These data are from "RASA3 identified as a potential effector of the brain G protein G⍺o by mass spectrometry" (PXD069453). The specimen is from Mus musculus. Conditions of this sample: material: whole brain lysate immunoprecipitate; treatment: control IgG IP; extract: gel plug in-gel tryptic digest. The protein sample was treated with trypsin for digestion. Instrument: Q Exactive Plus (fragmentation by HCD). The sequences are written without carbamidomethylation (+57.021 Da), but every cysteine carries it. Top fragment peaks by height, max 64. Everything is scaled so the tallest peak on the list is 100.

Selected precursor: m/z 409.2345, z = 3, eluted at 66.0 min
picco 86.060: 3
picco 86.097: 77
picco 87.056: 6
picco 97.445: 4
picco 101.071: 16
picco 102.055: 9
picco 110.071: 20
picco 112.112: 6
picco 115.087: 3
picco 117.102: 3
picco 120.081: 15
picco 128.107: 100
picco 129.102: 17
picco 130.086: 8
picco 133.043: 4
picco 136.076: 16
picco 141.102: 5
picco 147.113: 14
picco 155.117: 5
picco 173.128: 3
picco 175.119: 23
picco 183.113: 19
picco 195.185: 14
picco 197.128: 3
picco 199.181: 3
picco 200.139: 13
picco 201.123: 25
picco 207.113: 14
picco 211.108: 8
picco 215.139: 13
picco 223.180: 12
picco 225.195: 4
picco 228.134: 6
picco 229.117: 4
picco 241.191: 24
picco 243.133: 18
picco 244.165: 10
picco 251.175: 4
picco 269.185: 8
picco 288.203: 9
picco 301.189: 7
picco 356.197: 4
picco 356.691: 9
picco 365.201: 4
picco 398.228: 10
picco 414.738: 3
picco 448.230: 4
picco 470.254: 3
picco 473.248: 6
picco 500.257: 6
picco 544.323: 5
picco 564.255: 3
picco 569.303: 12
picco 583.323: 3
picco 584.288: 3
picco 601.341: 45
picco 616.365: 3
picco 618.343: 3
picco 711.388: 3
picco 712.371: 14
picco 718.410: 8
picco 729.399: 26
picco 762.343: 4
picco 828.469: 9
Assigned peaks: 147.113 = y1, 301.189 = y3, 544.323 = y5, 601.341 = y6, 729.399 = y7, 365.201 = y7^2, 828.469 = y8, 414.738 = y8^2, 269.185 = b2, 398.228 = b3, 129.102 = y1-H2O, 130.086 = y1-NH3, 711.388 = y7-H2O, 712.371 = y7-NH3, 356.197 = y7-H2O^2, 356.691 = y7-NH3^2, 470.254 = y9-H2O^2, 251.175 = b2-H2O, 128.107 = a1, 241.191 = a2, 200.139 = int. VQ-CO, 201.123 = int. EV-CO, 211.108 = int. EV-H2O, 215.139 = int. LE-CO, 228.134 = int. VQ, 229.117 = int. EV, 243.133 = int. LE, 86.097 = imm L/I, 101.071 = imm Q, 102.055 = imm E
Putative peptide: (ac)-LLEVQGSRPGK - probable
Modifications: acetylation on the N-terminus
Calculated monoisotopic mass: 1224.6826 Da
Error: -0.8 ppm
Share of listed intensity explained: 66%
Cleavages seen: 7 of 10
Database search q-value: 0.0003
From protein: Serine/threonine-protein phosphatase PP1-alpha catalytic subunit (Ppp1ca, P62137)
Protein positions: 16-26
Species: Mus musculus
Neutral mass: 1224.682 Da